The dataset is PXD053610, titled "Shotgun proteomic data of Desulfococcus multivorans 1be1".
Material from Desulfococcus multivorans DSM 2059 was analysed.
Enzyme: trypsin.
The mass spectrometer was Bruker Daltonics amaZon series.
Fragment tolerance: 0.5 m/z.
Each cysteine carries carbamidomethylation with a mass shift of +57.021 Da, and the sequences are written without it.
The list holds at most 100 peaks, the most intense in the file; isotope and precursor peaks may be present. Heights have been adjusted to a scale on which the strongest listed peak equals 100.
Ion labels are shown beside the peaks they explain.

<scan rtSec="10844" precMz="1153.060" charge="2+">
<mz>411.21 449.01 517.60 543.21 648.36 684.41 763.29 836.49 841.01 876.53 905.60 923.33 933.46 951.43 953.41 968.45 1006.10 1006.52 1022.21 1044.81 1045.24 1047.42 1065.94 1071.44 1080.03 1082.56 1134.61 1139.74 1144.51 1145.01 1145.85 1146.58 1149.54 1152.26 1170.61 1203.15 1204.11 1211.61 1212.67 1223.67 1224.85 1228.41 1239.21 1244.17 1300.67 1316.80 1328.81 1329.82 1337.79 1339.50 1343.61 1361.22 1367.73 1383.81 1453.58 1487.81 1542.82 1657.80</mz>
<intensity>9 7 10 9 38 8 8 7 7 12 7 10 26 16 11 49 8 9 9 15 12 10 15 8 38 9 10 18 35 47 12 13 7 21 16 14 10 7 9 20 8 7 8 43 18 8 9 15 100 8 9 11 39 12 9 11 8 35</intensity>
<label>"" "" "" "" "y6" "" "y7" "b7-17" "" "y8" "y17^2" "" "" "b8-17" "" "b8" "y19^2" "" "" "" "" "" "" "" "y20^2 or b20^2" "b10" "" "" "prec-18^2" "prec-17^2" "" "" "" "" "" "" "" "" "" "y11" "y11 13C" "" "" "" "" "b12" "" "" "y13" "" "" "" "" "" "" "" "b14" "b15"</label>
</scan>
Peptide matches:
#1 FFSNMLLDGGPHLIDMAVEAK, probability 99%
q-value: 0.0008
Species: Desulfococcus multivorans
Neutral mass: 2304.105 Da
Residues whose order the peaks leave open: S3-N4, M5-D8, P11-H12, M16-K21